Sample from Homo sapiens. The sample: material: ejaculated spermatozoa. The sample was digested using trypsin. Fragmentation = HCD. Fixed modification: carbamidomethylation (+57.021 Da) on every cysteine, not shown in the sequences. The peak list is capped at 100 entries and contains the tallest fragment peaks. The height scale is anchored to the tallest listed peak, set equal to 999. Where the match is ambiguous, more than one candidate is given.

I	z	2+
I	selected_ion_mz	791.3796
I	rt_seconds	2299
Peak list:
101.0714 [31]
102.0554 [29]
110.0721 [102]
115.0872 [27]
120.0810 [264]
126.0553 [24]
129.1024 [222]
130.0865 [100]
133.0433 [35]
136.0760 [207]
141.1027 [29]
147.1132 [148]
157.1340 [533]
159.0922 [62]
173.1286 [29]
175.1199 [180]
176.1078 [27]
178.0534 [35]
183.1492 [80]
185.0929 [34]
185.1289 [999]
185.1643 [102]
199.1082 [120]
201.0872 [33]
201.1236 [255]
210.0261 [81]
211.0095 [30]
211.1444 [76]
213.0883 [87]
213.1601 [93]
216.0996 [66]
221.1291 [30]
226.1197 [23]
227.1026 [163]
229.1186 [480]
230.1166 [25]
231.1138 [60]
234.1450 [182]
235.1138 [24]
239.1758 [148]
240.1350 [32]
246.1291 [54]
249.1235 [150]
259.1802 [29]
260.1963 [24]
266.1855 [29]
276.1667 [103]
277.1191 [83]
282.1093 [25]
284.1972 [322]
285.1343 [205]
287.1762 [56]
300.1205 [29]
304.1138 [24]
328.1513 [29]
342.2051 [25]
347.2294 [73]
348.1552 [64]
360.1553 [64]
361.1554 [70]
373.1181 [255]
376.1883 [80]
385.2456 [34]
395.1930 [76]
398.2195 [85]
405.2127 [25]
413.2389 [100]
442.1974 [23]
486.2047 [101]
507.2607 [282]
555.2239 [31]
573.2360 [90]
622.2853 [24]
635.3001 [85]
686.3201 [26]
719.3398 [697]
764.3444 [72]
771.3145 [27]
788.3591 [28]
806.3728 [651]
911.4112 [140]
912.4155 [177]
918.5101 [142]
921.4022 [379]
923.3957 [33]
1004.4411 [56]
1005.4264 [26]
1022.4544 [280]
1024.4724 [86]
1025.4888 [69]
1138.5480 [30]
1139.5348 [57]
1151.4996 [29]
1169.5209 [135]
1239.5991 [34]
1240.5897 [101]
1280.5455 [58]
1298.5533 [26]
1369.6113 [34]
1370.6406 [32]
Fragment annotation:
147.1132  y1 +K
234.1450  y2 +S
347.2294  y3 +L
507.2607  y4 +C
622.2853  y5 +D
719.3398  y6 +P
806.3728  y7 +S
921.4022  y8 +N[Deamidated]
1022.4544  y9 +T
1169.5209  y10 +F
1298.5533  y11 +E
185.1289  b2 +AL
284.1972  b3 +V
413.2389  b4 +E
129.1024  y1-H2O
130.0865  y1-NH3
788.3591  y7-H2O
1004.4411  y9-H2O
1005.4264  y9-NH3
1151.4996  y10-H2O
1280.5455  y11-H2O
266.1855  b3-H2O
157.1340  a2
385.2456  a4
173.1286  internal LS-CO
185.0929  internal SP
185.1643  internal LV-CO
201.1236  internal LS
213.0883  internal PD
213.1601  internal LV
221.1291  internal FT-CO
229.1186  internal VE
231.1138  internal FT-H2O
249.1235  internal FT
277.1191  internal EF
282.1093  internal N[Deamidated]SP-H2O
300.1205  internal N[Deamidated]SP
304.1138  internal TN[Deamidated]S
342.2051  internal LVE
361.1554  internal CLS
373.1181  internal PDC
376.1883  internal VEF
486.2047  internal PDCL
573.2360  internal PDCLS
102.0554  immonium E
120.0810  immonium F
133.0433  immonium C(cam)
Possible identities:
1) ALVEFTN[Deamidated]SPDCLSK | near certain
Modified residues: deamidation on N7 | Calculated monoisotopic mass: 1580.7392 Da | Cleavages seen: 12 of 13 | Source protein: Exportin-7 (XPO7, Q9UIA9) | Protein positions: 33-46 | Species: Homo sapiens | Measured neutral mass: 1580.745 Da | Stretches of unproven order: A1-L2